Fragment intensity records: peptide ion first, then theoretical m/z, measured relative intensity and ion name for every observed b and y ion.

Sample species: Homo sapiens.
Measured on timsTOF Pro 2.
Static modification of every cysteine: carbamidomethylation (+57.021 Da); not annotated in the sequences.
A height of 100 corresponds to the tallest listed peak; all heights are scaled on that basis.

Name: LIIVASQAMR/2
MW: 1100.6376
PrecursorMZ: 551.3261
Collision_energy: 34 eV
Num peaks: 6
306.159 35 y2
663.324 100 y6
762.393 98 y7
796.493 41 b8
875.477 39 y8
988.561 30 y9

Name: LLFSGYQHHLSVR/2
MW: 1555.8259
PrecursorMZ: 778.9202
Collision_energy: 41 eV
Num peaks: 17
361.219 100 y3
374.244 40 b3
461.276 23 b4
474.303 50 y4
518.297 43 b5
611.362 30 y5
681.361 23 b6
748.421 46 y6
809.419 32 b7
876.480 38 y7
946.478 58 b8
1039.543 50 y8
1083.537 33 b9
1096.565 17 y9
1183.597 29 y10
1196.621 37 b10
1330.665 32 y11

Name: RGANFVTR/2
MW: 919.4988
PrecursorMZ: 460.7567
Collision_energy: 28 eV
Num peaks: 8
399.210 74 b4
522.303 84 y4
546.278 95 b5
636.346 57 y5
645.347 100 b6
707.383 51 y6
746.394 54 b7
764.405 94 y7